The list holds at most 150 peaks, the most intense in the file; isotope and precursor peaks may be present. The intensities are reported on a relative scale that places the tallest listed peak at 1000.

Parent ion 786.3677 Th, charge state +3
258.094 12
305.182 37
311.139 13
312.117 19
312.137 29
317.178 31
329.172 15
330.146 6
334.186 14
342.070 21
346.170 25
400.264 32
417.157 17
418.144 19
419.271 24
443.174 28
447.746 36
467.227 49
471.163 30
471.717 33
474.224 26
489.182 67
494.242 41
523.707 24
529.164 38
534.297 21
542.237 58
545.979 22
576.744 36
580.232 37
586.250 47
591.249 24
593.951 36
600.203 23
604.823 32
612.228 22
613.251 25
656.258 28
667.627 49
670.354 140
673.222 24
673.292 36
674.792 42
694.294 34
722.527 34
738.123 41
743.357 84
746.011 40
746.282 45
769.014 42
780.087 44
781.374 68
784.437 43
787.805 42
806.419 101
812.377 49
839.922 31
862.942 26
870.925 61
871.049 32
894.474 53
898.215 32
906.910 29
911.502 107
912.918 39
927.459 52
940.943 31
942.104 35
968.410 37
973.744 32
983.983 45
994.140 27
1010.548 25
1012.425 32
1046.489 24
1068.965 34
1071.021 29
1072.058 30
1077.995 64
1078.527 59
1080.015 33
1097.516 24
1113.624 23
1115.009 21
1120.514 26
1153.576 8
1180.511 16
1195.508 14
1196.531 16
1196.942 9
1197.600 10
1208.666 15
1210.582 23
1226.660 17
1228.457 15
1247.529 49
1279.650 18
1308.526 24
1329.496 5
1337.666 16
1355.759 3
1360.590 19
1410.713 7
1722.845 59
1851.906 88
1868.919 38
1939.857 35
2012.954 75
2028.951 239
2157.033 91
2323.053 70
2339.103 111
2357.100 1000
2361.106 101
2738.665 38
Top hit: EAQC[+57.0215]QEPC[+57.0215]KDTVQIHDITGK
Probability: 99%
Molecular formula: C96H157N29O36S2
Intensity explained: 50%
Bond coverage: 13 of 19
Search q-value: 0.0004
From protein: Fibrinogen gamma chain (FGG, P02679)
Species: Homo sapiens
Termini: one end was not made by the enzyme
Stretches of unproven order: P7-K9, D10-T11, Q13-I14, T18-K20
Explained peaks:
  305.18 y3
  670.35 y6
  911.50 y8
  1010.55 y9
  1226.66 y11
  806.42 y14^2
  870.93 y15^2
  1868.92 y16
  2028.95 y17
  2157.03 y18
  743.36 y19^3
  489.18 b4
  746.28 b6
  912.92 b15^2
  1939.86 b16
  400.26 y4-18
  894.47 y8-17
  447.75 y8-17^2
  604.82 y11-18^2
  1722.85 y15-18
  1851.91 y16-17
  311.14 b3-18
  312.12 b3-17
  471.16 b4-18
  600.20 b5-17
  1228.46 b10-18
  1068.97 b18-17^2
  2357.10 prec
  417.16 internal-QC[+57.0215]Q
  418.14 internal-C[+57.0215]QE
  467.23 internal-HDIT
  494.24 internal-QIHD

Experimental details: Sample from Homo sapiens. Digestion was done with trypsin. Acquisition instrument: timsTOF Pro. Multiply charged fragments may be listed at their singly charged m/z, since the data were charge-deconvoluted.